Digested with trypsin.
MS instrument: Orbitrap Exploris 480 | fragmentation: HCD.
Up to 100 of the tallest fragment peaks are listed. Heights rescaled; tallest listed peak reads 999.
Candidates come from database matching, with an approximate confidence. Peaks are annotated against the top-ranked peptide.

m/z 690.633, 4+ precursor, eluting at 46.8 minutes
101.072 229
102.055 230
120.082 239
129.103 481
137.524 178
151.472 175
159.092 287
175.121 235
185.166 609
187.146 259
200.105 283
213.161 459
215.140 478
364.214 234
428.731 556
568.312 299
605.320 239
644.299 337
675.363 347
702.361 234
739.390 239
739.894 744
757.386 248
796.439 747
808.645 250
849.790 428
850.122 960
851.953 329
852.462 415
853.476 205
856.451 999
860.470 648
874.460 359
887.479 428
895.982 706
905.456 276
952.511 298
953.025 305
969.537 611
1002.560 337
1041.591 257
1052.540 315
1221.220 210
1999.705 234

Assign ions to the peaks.
874.46	y7
1002.56	y8
675.36	y11 2+
739.89	y12 2+
796.44	y13 2+
860.47	y14 2+
895.98	y15 2+
952.51	y16 2+
849.79	y21 3+
887.48	y22 3+
213.16	b2
364.21	b6 2+
856.45	b7
428.73	b7 2+
969.54	b8
129.10	y1-H2O
851.95	y14-NH3 2+
185.17	a2
187.15	internal-LT-CO
200.11	internal-AQ
215.14	internal-LT
101.07	imm Q
102.06	imm E
850.12	y21 3+ isotope

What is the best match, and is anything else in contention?
VLTRQEELAQLEAYLKDLQEEIK
P(correct): 99%
Other possibilities: none in contention

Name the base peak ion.
The peak at m/z 856.451 is b7: the first 7 residues (VLTRQEE), charge 1+.